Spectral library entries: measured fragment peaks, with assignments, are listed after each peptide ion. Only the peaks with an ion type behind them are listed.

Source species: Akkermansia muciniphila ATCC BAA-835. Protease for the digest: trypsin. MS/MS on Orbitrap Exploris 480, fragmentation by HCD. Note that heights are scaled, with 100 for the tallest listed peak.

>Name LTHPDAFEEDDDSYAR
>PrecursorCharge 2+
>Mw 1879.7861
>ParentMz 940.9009
                mz Relative intensity         annotation
========================================================
           110.071                 49              imm H
           175.119                  5                 y1
           235.119                  8        internal HP
           239.114                  4        internal TH
           284.125                  3       internal PDA
           334.187                 31              b3-18
           352.198                 54                 b3
           496.252                 19                 y4
           564.278                  5                 b5
           611.279                 11                 y5
           635.316                  6                 b6
           726.307                 10                 y6
           765.306                 23            y13(2+)
           782.385                  3                 b7
           824.831                 29         y14-18(2+)
           833.833                 43            y14(2+)
           841.334                  6                 y7
           884.361                  5            y15(2+)
           931.896                  9      parent-18(2+)
           970.377                  9                 y8
          1099.419                 12                 y9
          1246.486                 13                y10
          1317.524                 18                y11
          1385.546                  3                b12
          1432.552                 12                y12
          1529.604                100                y13
Estimated probability: 99%

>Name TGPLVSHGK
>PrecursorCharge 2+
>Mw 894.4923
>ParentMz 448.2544
                mz Relative intensity         annotation
========================================================
           110.071                 15              imm H
           129.102                 85              y1-18
           130.087                 22              y1-17
           131.080                 15                 a2
           147.113                100                 y1
           159.076                 19                 b2
           183.149                 27     internal PL-28
           187.108                 77              y2-17
           204.134                 13                 y2
           211.143                 15        internal PL
           256.130                 14                 b3
           397.730                 40             y8(2+)
           428.225                 45                 y4
           527.293                 81                 y5
           640.377                 61                 y6
           737.428                 35                 y7
           794.448                 13                 y8
Estimated probability: 99%

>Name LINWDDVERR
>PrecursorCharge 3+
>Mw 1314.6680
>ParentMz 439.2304
                mz Relative intensity         annotation
========================================================
           159.091                  4              imm W
           175.119                  8                 y1
           199.181                 36                 a2
           227.175                  5                 b2
           273.135                  6     internal NW-28
           280.168                 10             y4(2+)
           301.129                  3        internal NW
           331.220                  7                 y2
           337.683                 17             y5(2+)
           395.196                  5             y6(2+)
           488.236                 17             y7(2+)
           536.745                 21          y8-17(2+)
           545.257                100             y8(2+)
           559.330                  4                 y4
           601.800                 32             y9(2+)
           674.359                  3                 y5
           772.356                  9              y6-17
Estimated probability: 99%

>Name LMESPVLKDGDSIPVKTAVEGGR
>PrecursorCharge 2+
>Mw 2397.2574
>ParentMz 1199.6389
                mz Relative intensity         annotation
========================================================
           217.136                  5                 a2
           289.161                 13                 y3
           374.174                  4                 b3
           418.205                  6                 y4
           438.307                  5      internal PVLK
           461.204                  6                 b4
           517.271                  5                 y5
           588.310                  8                 y6
           657.327                 13                 b6
           689.355                 12                 y7
           770.413                 13                 b7
           817.454                  9                 y8
           871.472                  7            y17(2+)
           898.500                  5                 b8
           969.536                 28            y19(2+)
          1013.064                 19            y20(2+)
          1013.560                100                y10
          1077.579                  7            y21(2+)
          1126.661                  4                y11
          1185.589                 21                b11
          1190.631                 20      parent-18(2+)
          1191.127                 48      parent-17(2+)
          1213.690                 28                y12
          1367.696                  4             b13-18
          1500.762                 28                y15
          1628.873                 12                y16
          1741.954                  5                y17
Estimated probability: 99%

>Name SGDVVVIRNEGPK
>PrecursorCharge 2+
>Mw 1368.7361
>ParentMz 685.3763
                mz Relative intensity         annotation
========================================================
           129.102                  8              y1-18
           145.061                  5                 b2
           244.165                 23                 y2
           260.088                 87                 b3
           301.187                 48                 y3
           331.161                 43                 a4
           359.156                 64                 b4
           412.218                  7              y4-18
           413.207                  7              y4-17
           430.229                 20                 y4
           440.214                  6              b5-18
           456.766                 15             y8(2+)
           458.224                 39                 b5
           506.301                 28             y9(2+)
           544.268                  9                 y5
           555.835                 80            y10(2+)
           557.293                 13                 b6
           613.346                 16            y11(2+)
           641.858                  9            y12(2+)
           670.373                  5                 b7
           676.373                 14      parent-18(2+)
           676.866                 14      parent-17(2+)
           700.372                 33                 y6
           796.426                 11              y7-17
           813.458                 59                 y7
           826.484                  5                 b8
           894.513                  6              y8-18
           895.498                 17              y8-17
           912.527                100                 y8
           940.523                  7                 b9
           994.565                 12              y9-17
          1011.594                 74                 y9
          1069.563                 43                b10
          1126.585                 39                b11
Estimated probability: 99%